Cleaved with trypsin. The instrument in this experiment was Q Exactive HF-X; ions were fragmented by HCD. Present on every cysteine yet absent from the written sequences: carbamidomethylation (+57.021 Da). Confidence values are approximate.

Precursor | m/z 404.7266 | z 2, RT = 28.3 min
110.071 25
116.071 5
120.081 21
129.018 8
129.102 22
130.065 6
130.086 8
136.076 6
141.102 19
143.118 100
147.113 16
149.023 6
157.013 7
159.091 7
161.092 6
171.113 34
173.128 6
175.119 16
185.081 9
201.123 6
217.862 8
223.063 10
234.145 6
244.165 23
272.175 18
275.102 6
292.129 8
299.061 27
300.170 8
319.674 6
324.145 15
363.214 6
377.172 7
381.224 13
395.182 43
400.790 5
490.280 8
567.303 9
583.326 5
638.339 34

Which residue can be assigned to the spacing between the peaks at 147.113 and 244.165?
The interval measures 97.052 and matches proline (P), residue mass 97.053.

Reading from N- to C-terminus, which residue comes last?
K, lysine.

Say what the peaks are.
y1 +K = 147.113 | y2 +P = 244.165 | y3 +H = 381.224 | y4 +W = 567.303 | y5 +A = 638.339 | y5^2+ = 319.674 | b2 +GL = 171.113 | y1-H2O = 129.102 | y1-NH3 = 130.086 | y3-H2O = 363.214 | a2 = 143.118 | int(WH) = 324.145 | int(AWH) = 395.182 | imm(H) = 110.071 | imm(W) = 159.091

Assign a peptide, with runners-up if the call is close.
GLAWHPK (very strong)